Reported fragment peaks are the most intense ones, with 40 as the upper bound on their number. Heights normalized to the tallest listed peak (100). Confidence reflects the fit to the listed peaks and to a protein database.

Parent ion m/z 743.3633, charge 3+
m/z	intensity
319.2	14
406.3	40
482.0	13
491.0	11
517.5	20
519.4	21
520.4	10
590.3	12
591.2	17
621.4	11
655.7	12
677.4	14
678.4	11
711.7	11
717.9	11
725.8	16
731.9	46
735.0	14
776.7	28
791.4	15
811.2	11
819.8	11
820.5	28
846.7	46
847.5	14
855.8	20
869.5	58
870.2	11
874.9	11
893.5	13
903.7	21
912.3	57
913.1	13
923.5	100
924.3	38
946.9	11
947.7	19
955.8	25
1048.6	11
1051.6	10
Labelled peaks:
y3 319.2
y4 406.3
y5 519.4
y6 590.3
b4 621.4
b11(2+) 655.7
y7 677.4
b13(2+) 776.7
y8 791.4
b14(2+) 819.8
b15-H2O(2+) 846.7
b7 893.5
b16(2+) 912.3
b17(2+) 955.8
y10 1048.6
b9 1051.6
Call: [TMTpro]-GSTAGSQSAEEQNSALSGSR - 0.99
Mods: a TMTpro tag on the N-terminus | Explained intensity: 39% | Bonds covered: 11 of 19 | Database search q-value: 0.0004 | Order not fixed by the main ion series: G1-A4, G5-Q7, S8-A9, G18-R20

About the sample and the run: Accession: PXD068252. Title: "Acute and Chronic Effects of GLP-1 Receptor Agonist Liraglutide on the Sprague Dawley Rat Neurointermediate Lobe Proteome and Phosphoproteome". The specimen is from Rattus norvegicus. Conditions of this sample: material: neurointermediate lobe of pituitary; strain: Sprague Dawley; fraction: 10. The digestion used trypsin. Spectra from Orbitrap Fusion Lumos, fragmentation method CID. Expect fragment mass errors of up to 0.5 m/z.